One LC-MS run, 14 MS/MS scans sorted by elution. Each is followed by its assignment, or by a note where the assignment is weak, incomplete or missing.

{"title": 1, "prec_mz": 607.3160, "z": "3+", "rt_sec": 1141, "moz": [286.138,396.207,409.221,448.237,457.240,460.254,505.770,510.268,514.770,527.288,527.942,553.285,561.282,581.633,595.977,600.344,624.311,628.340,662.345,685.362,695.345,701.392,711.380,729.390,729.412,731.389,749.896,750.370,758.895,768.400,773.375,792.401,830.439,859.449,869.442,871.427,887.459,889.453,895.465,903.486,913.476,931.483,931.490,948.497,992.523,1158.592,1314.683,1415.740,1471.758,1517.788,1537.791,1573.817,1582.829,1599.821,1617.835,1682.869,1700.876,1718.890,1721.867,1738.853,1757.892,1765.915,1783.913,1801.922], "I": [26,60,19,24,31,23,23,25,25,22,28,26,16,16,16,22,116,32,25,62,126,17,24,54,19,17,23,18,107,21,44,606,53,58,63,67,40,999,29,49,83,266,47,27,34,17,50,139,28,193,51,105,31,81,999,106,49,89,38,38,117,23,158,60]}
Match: TTTTTRPATPPANTYAR (almost certain)
Formula: C77H126N24O27
Protein's organism: Caulobacter vibrioides
Measured neutral mass: 1818.926 Da
Matched peaks: y8 at 889.453, y15 at 1617.835, y7 at 792.401, b9 at 931.483, y13 at 1415.740, y6 at 695.345, y5 at 624.311, y14 2+ at 758.895, y16 at 1718.890, b9-H2O at 913.476, y15-H2O at 1599.821, b8 at 830.439, y12 at 1314.683, a9 at 903.486, y16-H2O at 1700.876, b9-H2O 2+ at 457.240, b3-H2O at 286.138, b10 2+ at 514.770, y4 at 510.268, b6 at 662.345, b10-H2O 2+ at 505.770, y14-H2O 2+ at 749.896, int TTTR at 460.254, y3 at 409.221, y11 at 1158.592

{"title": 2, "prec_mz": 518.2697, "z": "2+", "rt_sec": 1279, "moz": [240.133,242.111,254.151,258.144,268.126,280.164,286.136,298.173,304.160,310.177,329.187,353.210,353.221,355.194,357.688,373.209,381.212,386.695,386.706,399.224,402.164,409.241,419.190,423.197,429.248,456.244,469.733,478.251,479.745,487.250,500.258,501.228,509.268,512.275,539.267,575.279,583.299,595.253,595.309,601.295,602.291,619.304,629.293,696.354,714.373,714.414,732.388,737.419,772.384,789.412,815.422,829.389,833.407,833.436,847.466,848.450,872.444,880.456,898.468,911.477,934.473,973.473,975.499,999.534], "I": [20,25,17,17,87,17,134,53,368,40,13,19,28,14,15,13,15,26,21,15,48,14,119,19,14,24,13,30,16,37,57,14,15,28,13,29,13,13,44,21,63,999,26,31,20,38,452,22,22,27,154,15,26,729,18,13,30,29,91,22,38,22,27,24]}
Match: TTTLTVDER (almost certain)
Formula: C42H74N12O18
Protein's organism: Caulobacter vibrioides
Measured neutral mass: 1034.525 Da
Matched peaks: y5 at 619.304, y7 at 833.436, b7 at 732.388, y2 at 304.160, y7-H2O at 815.422, b3-H2O at 286.136, y3 at 419.190, y3-NH3 at 402.164, y8 at 934.473, y5-H2O at 601.295, b7-H2O at 714.373, b4-H2O at 399.224, y6-H2O 2+ at 357.688, prec-H2O 2+ at 509.268, y4-NH3 at 501.228

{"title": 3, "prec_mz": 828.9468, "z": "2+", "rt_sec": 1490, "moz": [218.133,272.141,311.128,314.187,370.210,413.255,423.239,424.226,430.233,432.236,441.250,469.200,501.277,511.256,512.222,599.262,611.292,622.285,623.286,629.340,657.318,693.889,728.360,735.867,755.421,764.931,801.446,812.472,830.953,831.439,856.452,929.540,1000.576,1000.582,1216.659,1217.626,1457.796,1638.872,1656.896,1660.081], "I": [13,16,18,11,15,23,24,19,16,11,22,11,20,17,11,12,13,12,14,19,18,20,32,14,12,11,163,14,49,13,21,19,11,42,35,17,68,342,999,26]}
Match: QAAGLSEAKPVSTIER (highly likely)
Formula: C70H121N21O25
Protein's organism: Caulobacter vibrioides
Measured neutral mass: 1655.879 Da
Matched peaks: prec at 1656.896, y7 at 801.446, y14 at 1457.796, y11 at 1216.659, b8 at 728.360, b5-H2O at 423.239, b5 at 441.250, b9 at 856.452, y13 2+ at 693.889, y4-NH3 at 501.277, y8 at 929.540, b5-NH3 at 424.226, b7 at 657.318, b6-NH3 at 511.256, y15 2+ at 764.931, y9 at 1000.576

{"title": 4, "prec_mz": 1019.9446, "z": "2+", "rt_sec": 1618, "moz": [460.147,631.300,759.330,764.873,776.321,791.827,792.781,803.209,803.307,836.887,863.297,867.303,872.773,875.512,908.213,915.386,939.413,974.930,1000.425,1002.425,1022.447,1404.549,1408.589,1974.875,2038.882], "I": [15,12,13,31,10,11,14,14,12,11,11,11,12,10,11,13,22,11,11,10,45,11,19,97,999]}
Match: PLLM[Oxidation]C[Carbamidomethyl]PNC[Carbamidomethyl]DASM[Oxidation]QSVQR (about even)
Measured neutral mass: 2037.875 Da
Matched peaks: prec at 2038.882, y12 at 1408.589, b5 at 631.300, b12-H2O at 1404.549, b8 at 1002.425

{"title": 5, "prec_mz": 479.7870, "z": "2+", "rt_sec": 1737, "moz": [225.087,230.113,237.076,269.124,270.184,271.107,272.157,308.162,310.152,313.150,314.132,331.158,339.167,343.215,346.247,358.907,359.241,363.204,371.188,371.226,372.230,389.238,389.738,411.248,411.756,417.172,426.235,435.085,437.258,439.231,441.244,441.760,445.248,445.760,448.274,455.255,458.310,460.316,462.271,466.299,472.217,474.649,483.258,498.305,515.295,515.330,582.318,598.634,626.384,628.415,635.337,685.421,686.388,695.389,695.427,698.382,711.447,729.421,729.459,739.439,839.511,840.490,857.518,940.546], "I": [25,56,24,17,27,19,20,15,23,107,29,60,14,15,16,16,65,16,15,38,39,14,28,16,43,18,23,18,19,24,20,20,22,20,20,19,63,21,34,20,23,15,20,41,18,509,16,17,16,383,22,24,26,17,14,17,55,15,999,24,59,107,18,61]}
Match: TQTLGVLAR (almost certain)
Formula: C41H75N13O13
Protein's organism: Caulobacter vibrioides
Measured neutral mass: 957.559 Da
Matched peaks: y7 at 729.459, y5 at 515.330, y6 at 628.415, b3-H2O at 313.150, y8-NH3 at 840.490, y3 at 359.241, y4 at 458.310, b3 at 331.158, y8-H2O at 839.511, b2 at 230.113, y7-H2O at 711.447, y5-NH3 at 498.305, int TLGV at 371.226, b3-NH3 at 314.132, b4-H2O at 426.235, b5-H2O at 483.258, y8 at 857.518, b6-H2O at 582.318

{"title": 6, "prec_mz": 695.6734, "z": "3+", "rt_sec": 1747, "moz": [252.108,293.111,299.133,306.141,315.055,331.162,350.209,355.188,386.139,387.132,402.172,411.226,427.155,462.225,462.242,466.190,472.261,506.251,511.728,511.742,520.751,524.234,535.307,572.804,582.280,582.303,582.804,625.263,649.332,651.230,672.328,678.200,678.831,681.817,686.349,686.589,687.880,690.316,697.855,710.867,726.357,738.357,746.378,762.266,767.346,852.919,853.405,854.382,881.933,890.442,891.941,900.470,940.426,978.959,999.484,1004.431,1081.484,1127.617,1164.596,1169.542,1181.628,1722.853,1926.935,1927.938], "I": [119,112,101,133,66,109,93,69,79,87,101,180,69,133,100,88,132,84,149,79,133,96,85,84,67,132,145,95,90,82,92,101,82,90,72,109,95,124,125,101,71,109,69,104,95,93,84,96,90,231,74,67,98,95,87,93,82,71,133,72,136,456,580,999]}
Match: SAFGDTNQHGVEGVKFYTK (highly likely)
Formula: C93H137N25O30
Protein's organism: Caulobacter vibrioides
Measured neutral mass: 2083.998 Da
Matched peaks: y17 iso1 at 1927.938, y17 at 1926.935, y15 at 1722.853, y16 2+ at 890.442, y3 at 411.226, y15-H2O 2+ at 852.919, y16-NH3 2+ at 881.933, y18 2+ at 999.484, y10 at 1127.617

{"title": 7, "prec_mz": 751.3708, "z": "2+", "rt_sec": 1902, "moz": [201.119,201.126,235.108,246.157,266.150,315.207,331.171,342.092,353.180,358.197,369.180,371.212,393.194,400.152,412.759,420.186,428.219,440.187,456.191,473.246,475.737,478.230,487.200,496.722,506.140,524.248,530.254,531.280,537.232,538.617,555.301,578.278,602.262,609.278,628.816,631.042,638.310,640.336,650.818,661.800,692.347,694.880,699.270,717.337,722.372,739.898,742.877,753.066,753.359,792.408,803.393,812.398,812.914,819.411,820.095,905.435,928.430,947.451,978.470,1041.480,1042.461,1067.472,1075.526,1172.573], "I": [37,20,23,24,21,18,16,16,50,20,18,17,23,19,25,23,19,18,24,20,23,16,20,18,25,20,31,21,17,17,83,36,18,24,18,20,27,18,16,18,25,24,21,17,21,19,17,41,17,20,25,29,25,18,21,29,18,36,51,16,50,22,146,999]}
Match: DLTPPADITNAM[Oxidation]AR (almost certain)
Formula: C62H104N18O23S
Protein's organism: Caulobacter vibrioides
Measured neutral mass: 1500.727 Da
Matched peaks: y11 at 1172.573, y10 at 1075.526, y9 at 978.470, y5 at 578.278, y2 at 246.157, y3 at 393.194, int PPA at 266.150, y7 at 792.408, a2 at 201.126, y12-NH3 2+ at 628.816

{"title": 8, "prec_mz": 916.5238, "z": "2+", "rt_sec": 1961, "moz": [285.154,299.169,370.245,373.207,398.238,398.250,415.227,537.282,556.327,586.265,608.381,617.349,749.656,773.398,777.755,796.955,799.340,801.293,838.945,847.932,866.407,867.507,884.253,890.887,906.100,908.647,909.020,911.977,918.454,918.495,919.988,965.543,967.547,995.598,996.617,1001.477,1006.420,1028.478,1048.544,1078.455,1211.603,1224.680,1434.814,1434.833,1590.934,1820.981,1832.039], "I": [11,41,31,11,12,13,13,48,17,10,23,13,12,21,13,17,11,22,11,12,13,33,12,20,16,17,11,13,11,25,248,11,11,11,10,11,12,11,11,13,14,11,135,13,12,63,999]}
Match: LQGVPINDKHIETIVR (highly likely)
Formula: C81H138N24O24
Protein's organism: Caulobacter vibrioides
Measured neutral mass: 1831.033 Da
Matched peaks: prec at 1832.039, y12 at 1434.814, b3 at 299.169, y7 at 867.507, y3-NH3 at 370.245, b6 at 608.381, b4 at 398.238, b9 at 965.543, y10 at 1224.680, y8 at 995.598

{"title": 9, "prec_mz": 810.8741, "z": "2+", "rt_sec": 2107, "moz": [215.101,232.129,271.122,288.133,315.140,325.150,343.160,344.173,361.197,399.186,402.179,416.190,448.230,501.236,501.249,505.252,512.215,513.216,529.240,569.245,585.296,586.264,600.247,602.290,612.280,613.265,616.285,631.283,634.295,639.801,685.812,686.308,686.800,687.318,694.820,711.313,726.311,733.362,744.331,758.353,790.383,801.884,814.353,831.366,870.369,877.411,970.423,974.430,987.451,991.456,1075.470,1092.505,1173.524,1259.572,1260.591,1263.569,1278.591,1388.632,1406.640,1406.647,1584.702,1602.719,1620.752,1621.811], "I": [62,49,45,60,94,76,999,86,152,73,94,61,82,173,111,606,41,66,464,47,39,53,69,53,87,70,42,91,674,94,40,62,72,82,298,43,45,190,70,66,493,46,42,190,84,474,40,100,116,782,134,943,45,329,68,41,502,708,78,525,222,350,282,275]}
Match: DVQWTNSGVEGSWR (almost certain)
Formula: C70H101N21O24
Protein's organism: Caulobacter vibrioides
Measured neutral mass: 1619.734 Da
Matched peaks: b3 at 343.160, y10 at 1092.505, y9 at 991.456, y12-H2O at 1388.632, y5 at 634.295, y4 at 505.252, y12 at 1406.647, y11 at 1278.591, y7 at 790.383, y8 at 877.411, b4 at 529.240, y12-H2O 2+ at 694.820, y6 at 733.362, b7 at 831.366, y2 at 361.197, y10-NH3 at 1075.470, b9 at 987.451, a4 at 501.249, y9-NH3 at 974.430, int WTN at 402.179, y11 2+ at 639.801, y11-NH3 2+ at 631.283, b5-H2O at 612.280, y2-NH3 at 344.173, b8-H2O at 870.369, y3 at 448.230, b3-H2O at 325.150, b5-NH3 at 613.265, b6 at 744.331, y11-H2O at 1260.591, b2 at 215.101, int QWT at 416.190, int WT at 288.133, b6-H2O at 726.311, b11 at 1173.524, y5-H2O at 616.285, b4-NH3 at 512.215, b9-NH3 at 970.423

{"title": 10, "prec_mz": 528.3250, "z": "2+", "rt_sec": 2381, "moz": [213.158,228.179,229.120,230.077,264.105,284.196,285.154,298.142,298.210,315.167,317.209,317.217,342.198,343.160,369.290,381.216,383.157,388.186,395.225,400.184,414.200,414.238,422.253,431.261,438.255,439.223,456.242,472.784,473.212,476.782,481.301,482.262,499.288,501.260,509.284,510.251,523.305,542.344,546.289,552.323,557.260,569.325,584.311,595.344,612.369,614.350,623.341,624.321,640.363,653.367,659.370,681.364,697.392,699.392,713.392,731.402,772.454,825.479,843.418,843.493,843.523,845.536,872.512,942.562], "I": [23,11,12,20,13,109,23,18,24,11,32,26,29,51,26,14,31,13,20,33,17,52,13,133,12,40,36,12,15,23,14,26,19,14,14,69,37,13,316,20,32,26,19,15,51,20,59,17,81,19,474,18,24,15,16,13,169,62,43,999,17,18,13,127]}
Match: LVALLDNLGK (almost certain)
Formula: C48H86N12O14
Protein's organism: Caulobacter vibrioides
Measured neutral mass: 1054.635 Da
Matched peaks: y8 at 843.493, y6 at 659.370, y5 at 546.289, y7 at 772.454, y4 at 431.261, y9 at 942.562, b3 at 284.196, y8-H2O at 825.479, y4-NH3 at 414.238, int LDN at 343.160, int LLDN at 456.242, int DNLG at 400.184, y3 at 317.217, int ALL at 298.210, int NLG at 285.154, b2 at 213.158, int DN at 230.077, y8 2+ at 422.253, int LD at 229.120

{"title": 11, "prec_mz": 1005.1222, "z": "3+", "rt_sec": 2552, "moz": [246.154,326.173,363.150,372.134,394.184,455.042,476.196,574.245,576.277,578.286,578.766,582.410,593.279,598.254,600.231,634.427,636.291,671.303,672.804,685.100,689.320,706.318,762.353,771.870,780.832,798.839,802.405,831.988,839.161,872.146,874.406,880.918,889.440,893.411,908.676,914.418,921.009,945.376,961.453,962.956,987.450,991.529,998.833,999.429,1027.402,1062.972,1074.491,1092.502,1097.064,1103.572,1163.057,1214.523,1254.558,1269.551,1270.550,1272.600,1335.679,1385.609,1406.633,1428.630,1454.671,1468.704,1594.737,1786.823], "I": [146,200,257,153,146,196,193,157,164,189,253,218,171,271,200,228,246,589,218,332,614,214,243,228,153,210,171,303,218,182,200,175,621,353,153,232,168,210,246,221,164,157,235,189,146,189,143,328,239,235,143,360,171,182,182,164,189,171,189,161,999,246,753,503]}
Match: DAHPM[Oxidation]AVM[Oxidation]TGAVGALSAFYSDSINVDDAR (highly likely)
Formula: C127H197N35O46S2
Protein's organism: Caulobacter vibrioides
Measured neutral mass: 3012.345 Da
Matched peaks: b15 at 1454.671, b17-H2O at 1594.737, y8 at 889.440, y6 at 689.320, b14 2+ at 671.303, b12-H2O 2+ at 598.254, b16-H2O 2+ at 762.353, b21 2+ at 1062.972, b13 at 1270.550, y7 at 802.405, y11 at 1254.558, y9-NH3 at 987.450, y2 at 246.154

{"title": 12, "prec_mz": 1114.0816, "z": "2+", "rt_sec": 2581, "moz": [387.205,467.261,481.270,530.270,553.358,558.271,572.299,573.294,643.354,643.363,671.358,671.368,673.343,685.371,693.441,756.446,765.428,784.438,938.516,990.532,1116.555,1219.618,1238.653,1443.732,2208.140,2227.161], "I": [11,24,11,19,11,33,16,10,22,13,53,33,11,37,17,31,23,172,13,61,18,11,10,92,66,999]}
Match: VGGLAC[Carbamidomethyl]ILPGNANPGAGLDAYVK (highly likely)
Formula: C98H159N27O30S
Protein's organism: Caulobacter vibrioides
Measured neutral mass: 2226.149 Da
Matched peaks: prec at 2227.161, b8 at 784.438, y15 at 1443.732, y10 at 990.532, b7 at 671.358, b6 at 558.271, a8 at 756.446, y7 at 765.428, b10 at 938.516, a7 at 643.363, b13-H2O at 1219.618, int C[Carbamidomethyl]IL at 387.205

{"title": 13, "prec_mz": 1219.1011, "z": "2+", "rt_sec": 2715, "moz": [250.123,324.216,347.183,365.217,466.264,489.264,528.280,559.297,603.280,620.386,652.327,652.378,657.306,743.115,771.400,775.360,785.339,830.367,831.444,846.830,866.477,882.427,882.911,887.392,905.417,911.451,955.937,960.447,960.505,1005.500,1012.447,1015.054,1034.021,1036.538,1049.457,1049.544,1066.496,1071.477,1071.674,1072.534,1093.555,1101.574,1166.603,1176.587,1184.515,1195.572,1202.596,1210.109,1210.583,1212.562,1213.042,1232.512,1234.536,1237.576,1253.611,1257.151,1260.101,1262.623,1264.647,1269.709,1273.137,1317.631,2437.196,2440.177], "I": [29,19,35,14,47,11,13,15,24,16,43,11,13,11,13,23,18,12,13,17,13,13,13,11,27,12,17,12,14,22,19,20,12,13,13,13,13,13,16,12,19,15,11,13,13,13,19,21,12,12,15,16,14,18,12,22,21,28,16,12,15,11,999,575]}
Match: GM[Oxidation]GLLDEATANLAAGGVLDGETAFK (highly likely)
Formula: C104H169N27O38S
Protein's organism: Caulobacter vibrioides
Measured neutral mass: 2436.188 Da
Matched peaks: prec at 2437.196, y4 at 466.264, y6 at 652.327, b6 at 603.280, prec-H2O 2+ at 1210.109, y11 at 1093.555, b12 at 1202.596, b8-H2O at 785.339, y3 at 365.217, y10 at 1036.538, b11-H2O at 1071.477, prec-NH3 2+ at 1210.583, b10-CH4SO at 911.451

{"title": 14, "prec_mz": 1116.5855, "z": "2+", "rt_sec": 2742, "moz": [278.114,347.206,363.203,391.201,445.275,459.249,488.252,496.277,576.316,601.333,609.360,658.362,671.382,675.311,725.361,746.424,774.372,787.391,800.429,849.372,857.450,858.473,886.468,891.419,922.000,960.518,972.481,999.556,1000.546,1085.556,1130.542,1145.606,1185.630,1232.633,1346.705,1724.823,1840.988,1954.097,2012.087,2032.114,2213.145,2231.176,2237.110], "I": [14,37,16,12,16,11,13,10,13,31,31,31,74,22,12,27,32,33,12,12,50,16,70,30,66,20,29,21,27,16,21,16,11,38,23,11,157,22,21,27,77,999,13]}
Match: GYGLPIGEVISEGNVGLMQAVK as its M+1 isotope (highly likely)
Formula: C99H163N25O31S
Measured neutral mass: 2231.156 Da (M+1 peak)
Matched peaks: prec at 2231.176, y18 at 1840.988, b9 at 886.468, y12 at 1232.633, b8 at 787.391, b6 at 601.333, b7 at 658.362, int PIGEVI at 609.360, y7 at 746.424, y19 at 1954.097, b10 at 999.556, y4 at 445.275, y11 at 1145.606, a9 at 858.473, a4 at 363.203, b3 at 278.114, y5 at 576.316, b5 at 488.252, b4 at 391.201, int PIGEV at 496.277

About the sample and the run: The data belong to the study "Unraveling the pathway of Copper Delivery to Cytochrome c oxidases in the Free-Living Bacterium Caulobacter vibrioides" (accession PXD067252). Sample source (organism): Caulobacter vibrioides NA1000. Recorded for this sample: strain: NA1000; material: whole cells. Digestion: trypsin. Analysis was carried out on timsTOF Pro.